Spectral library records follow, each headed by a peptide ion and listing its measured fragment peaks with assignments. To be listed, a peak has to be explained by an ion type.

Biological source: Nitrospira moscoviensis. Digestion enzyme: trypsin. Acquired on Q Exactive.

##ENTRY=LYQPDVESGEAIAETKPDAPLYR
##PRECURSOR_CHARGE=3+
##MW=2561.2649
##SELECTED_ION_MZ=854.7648
ProductMz	I	Annotation
185.092	7	int. PD-CO
185.129	7	int. AI
201.087	9	int. EA
213.087	42	int. PD
226.119	8	int. QP
230.150	10	int. TK
249.160	100	a2
258.108	8	int. GEA
274.104	7	int. ESG
277.155	38	b2
292.130	20	int. YQ
312.156	24	int. PDV
345.142	10	int. SGEA
405.216	12	b3
441.202	23	int. PDVE
548.319	22	y4
619.358	82	y5
815.930	6	y15^2
831.438	89	y7
859.449	7	y16^2
959.533	10	y8
1060.581	28	y9
1070.529	6	y20-H2O^2
1189.619	22	y10
1260.661	59	y11
1373.728	19	y12
1444.776	17	y13
1717.876	8	y16
Chance of being right: 99%

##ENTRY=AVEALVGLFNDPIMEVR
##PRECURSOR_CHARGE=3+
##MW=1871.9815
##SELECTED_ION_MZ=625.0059
ProductMz	I	Annotation
143.118	67	a2
157.133	8	int. AL-CO
158.092	8	y1-NH3
171.113	41	b2
173.093	6	int. EA-CO
175.119	38	y1
183.150	21	int. PI-CO
185.129	9	int. AL
201.087	13	int. EA
201.124	22	int. VE-CO
211.144	14	int. PI
229.118	12	int. VE
257.161	5	y2-NH3
262.120	8	int. FN
270.182	10	int. LVG
274.188	33	y2
300.156	18	b3
314.171	10	int. EAL
371.193	20	b4
377.146	10	int. FND
403.234	8	y3
413.242	7	int. VEAL
484.276	11	b5
534.272	37	y4
640.374	5	b7
647.359	17	y5
744.409	100	y6
859.436	12	y7
973.479	14	y8
Chance of being right: 99%

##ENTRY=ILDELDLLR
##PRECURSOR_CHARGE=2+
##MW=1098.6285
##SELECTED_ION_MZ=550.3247
ProductMz	I	Annotation
84.045	3	imm E-H2O
86.097	100	imm L/I
88.040	2	imm D
102.056	2	imm E
112.088	2	imm R-NH3
158.093	1	y1-NH3
175.119	13	y1
199.182	26	a2
201.125	2	int. LD-CO
227.176	6	b2
229.119	3	int. LD
245.077	3	int. DE
271.177	2	y2-NH3
288.204	1	y2
342.203	2	b3
358.161	2	int. LDE
401.288	9	y3
473.190	3	int. DELD
516.317	4	y4
629.399	5	y5
740.430	1	y6-H2O
758.443	7	y6
873.468	20	y7
986.553	5	y8
Chance of being right: 99%

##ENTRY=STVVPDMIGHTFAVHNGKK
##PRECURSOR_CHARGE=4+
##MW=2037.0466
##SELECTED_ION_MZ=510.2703
ProductMz	I	Annotation
147.113	41	y1
161.092	54	a2
171.077	40	b2-H2O
189.088	65	b2
228.135	21	y6^3
270.145	100	b3-H2O
288.156	27	b3
309.132	18	int. HNG
344.128	50	int. PDM
437.227	14	int. HNGK
446.272	33	y4
551.291	19	y15^3
560.804	13	y10-H2O^2
583.333	25	y5
589.321	14	y11-H2O^2
651.297	16	int. PDMIGH
682.403	20	y6
720.388	16	y13^2
753.449	26	y7
777.904	15	y14^2
778.405	16	y14^2 13C
826.425	13	y15^2
826.927	16	y15^2 13C
900.504	35	y8
1001.557	29	y9
1195.641	13	y11
Chance of being right: 99%

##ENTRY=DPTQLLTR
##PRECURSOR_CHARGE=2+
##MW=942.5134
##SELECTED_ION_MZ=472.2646
ProductMz	I	Annotation
70.066	100	imm P
74.061	27	imm T
84.045	27	imm Q-NH3
86.097	72	imm L/I
88.040	8	a1
101.072	15	imm Q
112.088	5	imm R-NH3
158.093	6	y1-NH3
171.114	8	int. PT-CO
175.119	35	y1
185.092	44	a2
195.077	7	b2-H2O
199.108	6	int. PT
212.105	6	int. TQ-H2O
213.088	19	b2
230.113	9	int. TQ
259.141	6	y2-NH3
276.167	18	y2
296.124	10	b3-H2O
306.696	4	y5-H2O^2
314.135	9	b3
343.198	4	int. TQL
389.251	26	y3
414.749	4	y7^2
502.336	46	y4
613.368	10	y5-NH3
630.395	30	y5
731.442	27	y6
Chance of being right: 99%